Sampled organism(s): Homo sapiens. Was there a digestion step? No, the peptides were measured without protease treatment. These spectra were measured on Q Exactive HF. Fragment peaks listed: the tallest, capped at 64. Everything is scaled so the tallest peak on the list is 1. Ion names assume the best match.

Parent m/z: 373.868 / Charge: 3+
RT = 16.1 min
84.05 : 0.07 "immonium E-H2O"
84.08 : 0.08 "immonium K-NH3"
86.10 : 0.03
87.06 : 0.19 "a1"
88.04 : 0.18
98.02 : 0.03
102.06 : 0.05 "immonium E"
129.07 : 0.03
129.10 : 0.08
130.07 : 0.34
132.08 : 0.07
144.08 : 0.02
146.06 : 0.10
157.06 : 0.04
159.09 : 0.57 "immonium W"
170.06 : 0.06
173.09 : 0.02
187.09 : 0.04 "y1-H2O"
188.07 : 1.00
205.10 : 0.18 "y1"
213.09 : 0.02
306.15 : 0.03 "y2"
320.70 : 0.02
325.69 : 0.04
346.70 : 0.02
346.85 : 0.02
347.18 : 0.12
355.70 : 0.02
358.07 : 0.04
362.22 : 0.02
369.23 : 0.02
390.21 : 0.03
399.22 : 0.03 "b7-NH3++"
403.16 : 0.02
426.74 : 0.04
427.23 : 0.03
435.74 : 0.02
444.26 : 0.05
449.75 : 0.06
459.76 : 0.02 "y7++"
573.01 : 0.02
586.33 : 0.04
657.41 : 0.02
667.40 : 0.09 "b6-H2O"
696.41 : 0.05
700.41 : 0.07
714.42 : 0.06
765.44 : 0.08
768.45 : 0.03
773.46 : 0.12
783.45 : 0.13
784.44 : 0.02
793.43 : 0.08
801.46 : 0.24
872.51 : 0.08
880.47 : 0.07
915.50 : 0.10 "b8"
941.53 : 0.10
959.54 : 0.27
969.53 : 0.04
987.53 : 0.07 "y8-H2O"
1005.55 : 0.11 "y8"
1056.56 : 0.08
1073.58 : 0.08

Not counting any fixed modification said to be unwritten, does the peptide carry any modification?
Modifications to report: none.

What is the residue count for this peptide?
It contains 9 residues.

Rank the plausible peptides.
NSKRKAETW
How sure: very strong

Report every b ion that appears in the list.
b8.

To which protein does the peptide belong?
Serine/threonine-protein kinase 38 (STK38, Q15208), residues 263 to 271 (not unique: other genes encoding it, 1).